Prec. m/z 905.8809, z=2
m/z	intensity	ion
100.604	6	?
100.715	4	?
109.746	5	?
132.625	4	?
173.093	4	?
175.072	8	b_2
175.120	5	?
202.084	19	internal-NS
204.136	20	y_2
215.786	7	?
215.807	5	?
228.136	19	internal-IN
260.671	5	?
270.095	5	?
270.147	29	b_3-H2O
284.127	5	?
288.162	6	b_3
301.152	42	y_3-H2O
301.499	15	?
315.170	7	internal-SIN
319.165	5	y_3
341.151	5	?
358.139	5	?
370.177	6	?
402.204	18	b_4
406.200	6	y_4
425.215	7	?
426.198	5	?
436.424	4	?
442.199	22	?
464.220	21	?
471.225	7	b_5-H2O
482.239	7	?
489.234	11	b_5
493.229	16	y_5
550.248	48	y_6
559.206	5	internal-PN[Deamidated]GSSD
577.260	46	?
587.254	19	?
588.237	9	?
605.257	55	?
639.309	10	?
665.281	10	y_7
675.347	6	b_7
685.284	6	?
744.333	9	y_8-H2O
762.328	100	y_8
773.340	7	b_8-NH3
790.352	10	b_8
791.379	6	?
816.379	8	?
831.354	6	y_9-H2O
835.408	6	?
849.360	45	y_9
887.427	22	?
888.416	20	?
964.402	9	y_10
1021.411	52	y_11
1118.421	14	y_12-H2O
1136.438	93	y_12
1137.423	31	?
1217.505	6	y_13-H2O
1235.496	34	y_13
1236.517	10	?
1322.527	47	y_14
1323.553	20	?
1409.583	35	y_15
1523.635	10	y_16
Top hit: SSINSSVDGDSPN[Deamidated]GSSDGK
Match probability: 99%
Modified residues: deamidation on N13; Molecular formula: C69H111N21O36; Theoretical neutral mass: 1809.7501 Da; Precursor error: -1.6 ppm; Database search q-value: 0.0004; Organism: Gallus gallus; Residues the ladder does not order: G18-K19

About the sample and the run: Conditions of this sample: organism: Gallus gallus; fraction: high-pH fraction 7. The proteins were cleaved with trypsin. Acquisition: HCD on Q Exactive.